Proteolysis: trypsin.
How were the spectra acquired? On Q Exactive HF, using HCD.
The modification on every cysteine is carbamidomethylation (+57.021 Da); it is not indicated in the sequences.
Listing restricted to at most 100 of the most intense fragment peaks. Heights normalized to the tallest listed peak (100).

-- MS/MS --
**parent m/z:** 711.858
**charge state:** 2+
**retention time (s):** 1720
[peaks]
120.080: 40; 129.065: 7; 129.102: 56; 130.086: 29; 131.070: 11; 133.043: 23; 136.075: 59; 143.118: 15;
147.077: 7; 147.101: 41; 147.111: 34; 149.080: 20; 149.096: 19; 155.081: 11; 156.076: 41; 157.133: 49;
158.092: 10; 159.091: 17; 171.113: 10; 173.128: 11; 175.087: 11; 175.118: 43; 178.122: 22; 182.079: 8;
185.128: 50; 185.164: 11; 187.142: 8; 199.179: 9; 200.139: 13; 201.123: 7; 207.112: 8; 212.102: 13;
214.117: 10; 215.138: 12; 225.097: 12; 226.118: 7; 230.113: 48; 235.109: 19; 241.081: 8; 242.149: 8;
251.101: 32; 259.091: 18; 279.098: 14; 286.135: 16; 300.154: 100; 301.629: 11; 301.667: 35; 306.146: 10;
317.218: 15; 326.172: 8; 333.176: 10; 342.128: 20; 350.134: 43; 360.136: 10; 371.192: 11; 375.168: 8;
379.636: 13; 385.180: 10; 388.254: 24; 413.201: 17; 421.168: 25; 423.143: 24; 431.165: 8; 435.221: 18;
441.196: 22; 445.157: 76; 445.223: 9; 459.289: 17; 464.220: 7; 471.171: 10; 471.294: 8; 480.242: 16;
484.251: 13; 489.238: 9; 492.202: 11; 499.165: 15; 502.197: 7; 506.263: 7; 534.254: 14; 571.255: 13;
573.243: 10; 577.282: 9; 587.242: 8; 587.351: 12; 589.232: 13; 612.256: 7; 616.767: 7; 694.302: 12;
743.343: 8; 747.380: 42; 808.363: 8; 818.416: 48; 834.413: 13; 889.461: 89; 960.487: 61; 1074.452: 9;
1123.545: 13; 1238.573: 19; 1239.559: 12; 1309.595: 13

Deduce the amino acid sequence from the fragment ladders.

The precursor at m/z 711.858, charge 2+, has a neutral mass of 1421.701 Da.

y series from the C-terminal end, starting value H2O + H+ (19.018):
y1 147.111: +128.093 = K
y3 317.218: +170.107 = maybe A + V, or G + L/I; order not shown
y4 388.254: +71.036 = A
y5 459.289: +71.035 = A
y6 587.351: +128.062 = Q
y7 747.380: +160.029 = C(+57.02)
y8 818.416: +71.036 = A
y9 889.461: +71.045 = A
y10 960.487: +71.026 = A
y11 1123.545: +163.058 = Y
y12 1238.573: +115.028 = D
y13 1309.595: +71.022 = A
Subtract the last y ion from the whole peptide (MH+): 113.11 = L/I

b series from the N-terminal end, starting value H+ (1.007):
b2 185.128: +184.121 = maybe A + L/I; order not shown
b3 300.154: +115.026 = D
b5 534.254: +234.100 = maybe A + Y, or F + S, or H + P; order not shown

Partial sequence: LADYAAACQAA{170.107}K. Leu and Ile weigh the same, so both are written L.

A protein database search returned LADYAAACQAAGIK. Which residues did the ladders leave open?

- GI: calculated 170.106, observed 170.107
Total: 1421.697 Da calculated, 1421.701 Da from the precursor.

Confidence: 0.99
Interpreted peaks: b3 (300.154), y9 (889.461), y10 (960.487), immonium Y (136.075), y1-H2O (129.102), b2 (185.128), a2 (157.133), y8 (818.416), int. ADY (350.134), y7 (747.380), y1 (147.111), y1-NH3 (130.086), int. ADYA (421.168), y4 (388.254), immonium C(cam) (133.043), y12 (1238.573), y5 (459.289), y3 (317.218), b5 (534.254), y13 (1309.595), y11 (1123.545), y6 (587.351), int. YAA (306.146), int. AAA (214.117), int. AGI (242.149), a5 (506.263)